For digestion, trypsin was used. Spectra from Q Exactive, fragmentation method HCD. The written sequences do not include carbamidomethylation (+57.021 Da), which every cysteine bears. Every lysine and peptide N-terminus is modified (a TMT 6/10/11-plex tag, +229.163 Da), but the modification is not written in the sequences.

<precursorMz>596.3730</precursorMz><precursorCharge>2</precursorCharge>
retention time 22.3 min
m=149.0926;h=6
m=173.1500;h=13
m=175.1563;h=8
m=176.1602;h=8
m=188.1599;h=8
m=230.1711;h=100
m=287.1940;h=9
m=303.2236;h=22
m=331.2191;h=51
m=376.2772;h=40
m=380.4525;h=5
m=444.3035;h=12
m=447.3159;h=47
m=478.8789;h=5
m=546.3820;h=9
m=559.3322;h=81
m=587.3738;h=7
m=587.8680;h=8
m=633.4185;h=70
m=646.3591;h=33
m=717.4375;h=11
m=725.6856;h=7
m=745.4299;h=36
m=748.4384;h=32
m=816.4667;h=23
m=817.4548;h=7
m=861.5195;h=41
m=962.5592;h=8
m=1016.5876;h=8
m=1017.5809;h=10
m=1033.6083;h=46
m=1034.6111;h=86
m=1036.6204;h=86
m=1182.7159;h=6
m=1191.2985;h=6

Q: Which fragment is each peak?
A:
376.2772,y1
447.3159,y2
546.3820,y3
633.4185,y4
748.4384,y5
861.5195,y6
331.2191,b1
444.3035,b2
559.3322,b3
646.3591,b4
745.4299,b5
816.4667,b6
303.2236,a1
717.4375,a5
587.3738,precursor-H2O 2+
587.8680,precursor-NH3 2+
230.1711,whole tag

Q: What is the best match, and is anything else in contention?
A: TLDSVAK
Assignment confidence: secure
Also possible: none close

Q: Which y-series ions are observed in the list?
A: y1, y2, y3, y4, y5 and y6.

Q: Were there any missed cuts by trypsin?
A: No, none.